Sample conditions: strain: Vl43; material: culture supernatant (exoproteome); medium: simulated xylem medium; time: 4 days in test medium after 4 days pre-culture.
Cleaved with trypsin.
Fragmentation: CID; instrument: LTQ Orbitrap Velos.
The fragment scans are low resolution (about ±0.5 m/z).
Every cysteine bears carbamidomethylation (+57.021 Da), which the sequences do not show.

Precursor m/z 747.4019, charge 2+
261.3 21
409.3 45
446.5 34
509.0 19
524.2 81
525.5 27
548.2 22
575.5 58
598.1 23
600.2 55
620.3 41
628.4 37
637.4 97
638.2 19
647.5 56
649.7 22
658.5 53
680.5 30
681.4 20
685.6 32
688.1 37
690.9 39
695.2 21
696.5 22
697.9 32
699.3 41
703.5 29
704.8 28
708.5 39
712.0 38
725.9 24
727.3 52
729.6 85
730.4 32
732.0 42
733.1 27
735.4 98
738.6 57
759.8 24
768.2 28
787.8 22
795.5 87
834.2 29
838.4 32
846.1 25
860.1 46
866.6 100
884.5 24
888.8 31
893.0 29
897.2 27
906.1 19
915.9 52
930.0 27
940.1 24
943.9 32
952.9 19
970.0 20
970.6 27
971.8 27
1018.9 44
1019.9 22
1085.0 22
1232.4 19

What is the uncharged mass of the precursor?
The expression (m/z − 1.00728) × 2 evaluates to 1492.789 Da.

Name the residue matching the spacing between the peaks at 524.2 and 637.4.
The difference is 113.2, which corresponds to leucine or isoleucine (L/I), residue mass 113.1.

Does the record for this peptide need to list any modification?
Negative.

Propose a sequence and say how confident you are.
TVVSQLASALDFSR
Estimated probability: 0.99

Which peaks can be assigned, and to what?
  409.3 y3
  524.2 y4
  598.1 y11++
  628.4 b6
  637.4 y5
  647.5 y12++
  699.3 b7
  708.5 y6
  738.6 parent-H2O++
  795.5 y7
  866.6 y8
  970.6 b10

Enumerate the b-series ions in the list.
b6, b7 and b10.